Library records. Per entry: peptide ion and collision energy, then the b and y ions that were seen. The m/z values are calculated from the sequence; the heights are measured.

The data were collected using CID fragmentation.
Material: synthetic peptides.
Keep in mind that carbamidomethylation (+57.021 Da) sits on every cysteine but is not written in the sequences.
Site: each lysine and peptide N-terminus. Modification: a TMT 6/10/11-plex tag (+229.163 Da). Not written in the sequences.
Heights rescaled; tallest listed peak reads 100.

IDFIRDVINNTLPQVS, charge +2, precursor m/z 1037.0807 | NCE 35
343.254	3.0 "b1"
430.230	30.0 "y4"
458.281	21.0 "b2"
543.314	6.0 "y5"
601.361	1.0 "b8(2+)"
605.350	3.0 "b3"
658.382	2.0 "b9(2+)"
715.404	6.0 "b10(2+)"
718.434	4.0 "b4"
734.910	2.0 "y13(2+)"
765.927	48.0 "b11(2+)"
808.444	15.0 "y14(2+)"
822.470	95.0 "b12(2+)"
865.957	2.0 "y15(2+)"
870.996	11.0 "b13(2+)"
872.447	2.0 "y8"
874.535	6.0 "b5"
935.025	96.0 "b14(2+)"
984.559	40.0 "b15(2+)"
985.531	32.0 "y9"
989.562	24.0 "b6"
1084.600	1.0 "y10"
1088.630	10.0 "b7"
1201.714	20.0 "b8"
1315.757	10.0 "b9"
1355.728	4.0 "y12"
1429.800	7.0 "b10"
1468.812	2.0 "y13"
1530.848	10.0 "b11"
1615.880	30.0 "y14"
1643.932	100.0 "b12"
1730.907	6.0 "y15"

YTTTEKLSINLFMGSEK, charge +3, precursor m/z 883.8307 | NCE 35
376.276	21.0 "y1"
393.234	6.2 "b1"
494.281	7.4 "b2"
505.318	6.2 "y2"
577.807	7.4 "y8(2+)"
591.842	13.6 "b6(2+)"
592.350	17.3 "y3"
595.329	4.9 "b3"
634.350	9.9 "y9(2+)"
648.384	23.5 "b7(2+)"
649.372	43.2 "y4"
677.866	11.1 "y10(2+)"
691.900	46.9 "b8(2+)"
696.377	6.2 "b4"
734.408	17.3 "y11(2+)"
748.442	43.2 "b9(2+)"
780.412	42.0 "y5"
805.464	100.0 "b10(2+)"
825.419	21.0 "b5"
862.006	88.9 "b11(2+)"
913.036	24.7 "y12(2+)"
927.481	44.4 "y6"
935.540	66.7 "b12(2+)"
977.558	3.7 "y13(2+)"
1001.060	39.5 "b13(2+)"
1028.082	6.2 "y14(2+)"
1029.571	18.5 "b14(2+)"
1040.565	19.8 "y7"
1073.087	7.4 "b15(2+)"
1078.605	13.6 "y15(2+)"
1129.129	17.3 "y16(2+)"
1137.608	9.9 "b16(2+)"
1154.608	27.1 "y8"
1182.677	4.9 "b6"
1267.692	8.6 "y9"
1295.761	3.7 "b7"
1354.724	8.6 "y10"
1467.808	7.4 "y11"
1495.877	2.5 "b9"
1609.920	7.4 "b10"

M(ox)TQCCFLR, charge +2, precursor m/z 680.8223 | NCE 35
288.203	6.0 "y2"
377.206	27.0 "b1"
378.170	6.0 "y5(2+)"
435.271	14.0 "y3"
478.253	7.0 "b2"
492.723	4.0 "y7(2+)"
595.302	23.0 "y4"
606.312	91.0 "b3"
755.333	23.0 "y5"
766.343	24.0 "b4"
883.391	73.0 "y6"
926.373	29.0 "b5"
984.439	100.0 "y7"
1073.442	47.0 "b6"
1186.526	58.0 "b7"

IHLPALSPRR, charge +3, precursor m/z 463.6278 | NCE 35
175.119	38.0 "y1"
214.640	2.0 "y3(2+)"
240.660	6.0 "b2(2+)"
258.156	4.0 "y4(2+)"
297.202	9.0 "b3(2+)"
314.698	5.0 "y5(2+)"
331.220	5.0 "y2"
343.254	14.0 "b1"
345.729	16.0 "b4(2+)"
350.217	4.0 "y6(2+)"
381.247	37.0 "b5(2+)"
398.743	100.0 "y7(2+)"
428.273	21.0 "y3"
437.789	13.0 "b6(2+)"
455.285	21.0 "y8(2+)"
480.313	51.0 "b2"
481.305	13.0 "b7(2+)"
515.305	14.0 "y4"
523.815	14.0 "y9(2+)"
529.832	5.0 "b8(2+)"
593.397	67.0 "b3"
607.882	62.0 "b9(2+)"
628.389	11.0 "y5"
699.426	5.0 "y6"
761.487	3.0 "b5"
796.479	11.0 "y7"
874.571	1.0 "b6"

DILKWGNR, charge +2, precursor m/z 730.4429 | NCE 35
345.197	11.0 "b1"
346.183	3.0 "y3"
445.264	1.0 "y5(2+)"
458.281	4.0 "b2"
464.815	2.0 "b4(2+)"
501.806	3.0 "y6(2+)"
532.263	8.0 "y4"
558.348	100.0 "y7(2+)"
571.365	5.0 "b3"
586.366	2.0 "b6(2+)"
643.387	8.0 "b7(2+)"
889.521	7.0 "y5"
928.623	6.0 "b4"
1002.605	6.0 "y6"
1114.703	3.0 "b5"
1115.689	9.0 "y7"
1171.724	1.0 "b6"
1285.767	9.0 "b7"